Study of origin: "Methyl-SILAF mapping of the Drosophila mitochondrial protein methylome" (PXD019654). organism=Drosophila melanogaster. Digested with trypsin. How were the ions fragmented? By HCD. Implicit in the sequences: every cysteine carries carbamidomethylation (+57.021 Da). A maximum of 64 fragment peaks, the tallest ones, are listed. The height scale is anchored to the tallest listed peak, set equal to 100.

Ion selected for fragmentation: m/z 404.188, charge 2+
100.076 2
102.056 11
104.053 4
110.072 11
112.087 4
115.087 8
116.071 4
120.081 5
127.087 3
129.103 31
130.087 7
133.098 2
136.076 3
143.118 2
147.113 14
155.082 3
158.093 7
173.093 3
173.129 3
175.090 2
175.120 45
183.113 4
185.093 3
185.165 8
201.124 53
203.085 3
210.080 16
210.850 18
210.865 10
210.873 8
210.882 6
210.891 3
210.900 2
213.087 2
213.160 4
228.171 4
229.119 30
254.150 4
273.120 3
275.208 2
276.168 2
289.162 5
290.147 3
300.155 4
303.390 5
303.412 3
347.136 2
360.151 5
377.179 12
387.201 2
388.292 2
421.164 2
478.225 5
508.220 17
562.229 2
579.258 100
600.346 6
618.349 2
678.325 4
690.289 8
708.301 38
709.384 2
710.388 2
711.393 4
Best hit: VEAMSDR
Estimated probability: 0.99
Chemical formula: C31H54N10O13S | Calculated monoisotopic mass: 806.3593 Da | Share of listed intensity explained: 59% | Backbone bonds with an ion: 6 of 6 | Protein match: Cathepsin B, isoform A (CtsB, Q9VY87) | Protein's organism: Drosophila melanogaster | Residues the ladder does not order: none
Assignments:
  175.120 y1+
  290.147 y2+
  377.179 y3+
  508.220 y4+
  579.258 y5+
  708.301 y6+
  229.119 b2+
  300.155 b3+
  158.093 y1-NH3+
  273.120 y2-NH3+
  360.151 y3-NH3+
  562.229 y5-NH3+
  690.289 y6-H2O+
  201.124 a2+
  175.090 int. AM-CO
  203.085 int. AM
  102.056 imm. E
  104.053 imm. M
  112.087 imm. R-NH3